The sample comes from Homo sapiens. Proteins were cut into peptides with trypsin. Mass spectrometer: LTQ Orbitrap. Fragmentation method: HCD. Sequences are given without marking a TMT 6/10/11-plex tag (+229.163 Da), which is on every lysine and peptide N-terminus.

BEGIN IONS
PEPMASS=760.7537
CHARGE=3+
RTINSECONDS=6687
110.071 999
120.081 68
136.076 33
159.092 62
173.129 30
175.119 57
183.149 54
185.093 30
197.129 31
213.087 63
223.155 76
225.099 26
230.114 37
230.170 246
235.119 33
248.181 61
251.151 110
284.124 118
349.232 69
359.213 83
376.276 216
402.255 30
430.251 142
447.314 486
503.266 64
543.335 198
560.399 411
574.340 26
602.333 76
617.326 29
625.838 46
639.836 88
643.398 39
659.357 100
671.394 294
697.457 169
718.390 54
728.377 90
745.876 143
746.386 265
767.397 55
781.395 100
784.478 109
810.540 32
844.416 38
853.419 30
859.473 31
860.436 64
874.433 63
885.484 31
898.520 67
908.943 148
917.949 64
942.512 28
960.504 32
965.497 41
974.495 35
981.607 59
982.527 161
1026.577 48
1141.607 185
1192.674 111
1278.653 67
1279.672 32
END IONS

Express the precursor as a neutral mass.
Computed: 2279.239 Da. Method: (m/z − 1.00728) × 3.

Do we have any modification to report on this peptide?
No modifications to list.

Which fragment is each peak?
m/z 175.119: y1
m/z 885.484: y7
m/z 982.527: y8
m/z 1192.674: y10
m/z 503.266: b3
m/z 602.333: b4
m/z 659.357: b5
m/z 746.386: b6
m/z 859.473: b7
m/z 728.377: b6-H2O
m/z 942.512: b8-H2O
m/z 574.340: a4
m/z 718.390: a6
m/z 120.081: immonium F
m/z 136.076: immonium Y
m/z 230.170: whole tag

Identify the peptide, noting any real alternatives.
GESVGSITQPLPSSYLIFR
Reliability: 0.99
Other possibilities: n/a
Probably mixed in: EALQINQDHPDAWSLIGNLHLAK, charge 4, m/z 761.17; its peaks: y1 376.276, b2 430.251, y2 447.314, b3 543.335, y3 560.399, b4 671.394, y4 697.457, b5 784.478, y5 810.540, b6 898.520, y7 981.607, b7 1026.577, b8 1141.607